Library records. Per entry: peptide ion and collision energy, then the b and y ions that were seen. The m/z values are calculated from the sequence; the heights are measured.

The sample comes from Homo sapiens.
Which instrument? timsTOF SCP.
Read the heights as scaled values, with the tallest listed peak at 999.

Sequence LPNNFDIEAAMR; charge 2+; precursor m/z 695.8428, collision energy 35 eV
325.19	688	b3
448.23	404	y4
577.28	662	y5
690.36	999	y6
1066.50	357	y9
1180.54	419	y10

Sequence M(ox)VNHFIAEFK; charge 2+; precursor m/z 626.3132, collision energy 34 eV
294.18	681	y2
361.15	759	b3
423.22	619	y3
494.26	743	y4
498.21	658	b4
607.34	573	y5
645.28	837	b5
754.41	302	y6
758.37	751	b6
829.40	999	b7
891.47	85	y7
958.45	891	b8
1005.52	736	y8

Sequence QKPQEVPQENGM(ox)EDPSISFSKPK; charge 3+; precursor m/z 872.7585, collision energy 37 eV
244.17	702	y2
257.16	326	b2
459.29	514	y4
468.25	449	b8²⁺
495.78	796	y9²⁺
553.30	890	y10²⁺
589.79	470	b10²⁺
606.36	492	y5
611.31	413	b5
618.30	999	b11²⁺
693.39	789	y6
710.38	456	b6
776.87	876	y14²⁺
806.48	434	y7
905.90	919	b16²⁺
953.95	434	y17²⁺
990.56	456	y9
1105.59	174	y10
1180.56	485	y21²⁺
1235.60	319	b11